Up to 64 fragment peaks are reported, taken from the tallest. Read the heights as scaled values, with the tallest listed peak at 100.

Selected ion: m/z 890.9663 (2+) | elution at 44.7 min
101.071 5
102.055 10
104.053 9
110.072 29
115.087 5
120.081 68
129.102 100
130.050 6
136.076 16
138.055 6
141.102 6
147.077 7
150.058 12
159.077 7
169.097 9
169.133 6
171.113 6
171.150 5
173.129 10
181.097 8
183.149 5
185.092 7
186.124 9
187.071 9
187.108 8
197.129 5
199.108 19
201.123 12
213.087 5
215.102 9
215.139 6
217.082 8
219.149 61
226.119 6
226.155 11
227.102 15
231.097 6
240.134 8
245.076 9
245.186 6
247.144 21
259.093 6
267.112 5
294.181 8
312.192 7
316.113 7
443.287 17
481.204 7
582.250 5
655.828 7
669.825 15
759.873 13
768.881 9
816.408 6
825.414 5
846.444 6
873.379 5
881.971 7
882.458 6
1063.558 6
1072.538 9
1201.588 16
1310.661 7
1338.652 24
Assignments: 102.055 imm. E, 110.072 imm. H, 136.076 imm. Y, 245.186 y2+, 294.181 int PTL-H2O, 312.192 int PTL, 443.287 y4+, 669.825 b11++, 759.873 b13-H2O++, 768.881 b13++, 816.408 b14-H2O++, 825.414 b14++, 846.444 b7+, 881.971 parent-H2O++, 882.458 parent-NH3++, 1072.538 b9+, 1201.588 b10+, 1338.652 b11+
ID: YNELRVAPEEHPTLL, probability 90%
Mods: none
Chemical formula: C80H125N21O25
Explained intensity: 27%
Bonds covered: 6 of 14
Stretches of unproven order: Y1-A7, P8-E9, P12-T13

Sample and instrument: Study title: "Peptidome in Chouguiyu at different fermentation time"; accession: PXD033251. The origin of the sample is Siniperca chuatsi. Sample details: material: fermented fish (Chouguiyu); treatment: spontaneous fermentation; time: 8 days fermentation; extract: peptide extract (0.01 M HCl, ethanol deproteinised). Protease: none. For these measurements the instrument was Q Exactive HF and fragmentation was done by HCD.